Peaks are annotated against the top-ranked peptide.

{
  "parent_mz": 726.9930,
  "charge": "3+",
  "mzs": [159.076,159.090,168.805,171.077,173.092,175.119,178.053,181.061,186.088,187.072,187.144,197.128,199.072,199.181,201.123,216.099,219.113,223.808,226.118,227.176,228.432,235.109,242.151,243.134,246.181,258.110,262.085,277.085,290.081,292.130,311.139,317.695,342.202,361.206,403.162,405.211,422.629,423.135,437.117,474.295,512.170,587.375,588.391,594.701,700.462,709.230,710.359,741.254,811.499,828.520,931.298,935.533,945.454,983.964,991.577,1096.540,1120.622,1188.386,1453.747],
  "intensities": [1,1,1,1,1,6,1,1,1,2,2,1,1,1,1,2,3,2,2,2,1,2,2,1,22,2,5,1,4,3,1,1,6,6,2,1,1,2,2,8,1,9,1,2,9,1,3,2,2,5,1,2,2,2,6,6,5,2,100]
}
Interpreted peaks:
* 246.18 = y2
* 262.09 = a2
* 290.08 = b2
* 342.20 = LLD internal
* 361.21 = y3
* 405.21 = YQI internal
* 437.12 = b3
* 474.30 = y4
* 587.38 = y5
* 700.46 = y6
* 811.50 = y7-NH3
* 828.52 = y7
* 931.30 = b7
* 945.45 = y15^2
* 991.58 = y8
* 1120.62 = y9
* 1188.39 = b9
Top hit: C(+57.02)EM(+15.99)EQQSQEYQILLDVK + a sodium ion in place of a proton (+21.982 Da) (site open), 0.90
Protein: Keratin, type I cytoskeletal 16 (KRT16, P08779)
Precursor neutral mass: 2177.957 Da

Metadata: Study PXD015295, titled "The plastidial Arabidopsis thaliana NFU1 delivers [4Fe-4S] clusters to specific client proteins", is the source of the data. Sample species: Arabidopsis thaliana. Conditions of this sample: material: seedlings; time: 14 days; extract: anti-GFP co-immunoprecipitate. Cleavage enzyme: trypsin. Recorded on Q Exactive. Fragments with a clear isotope pattern were recalculated as singly charged ions.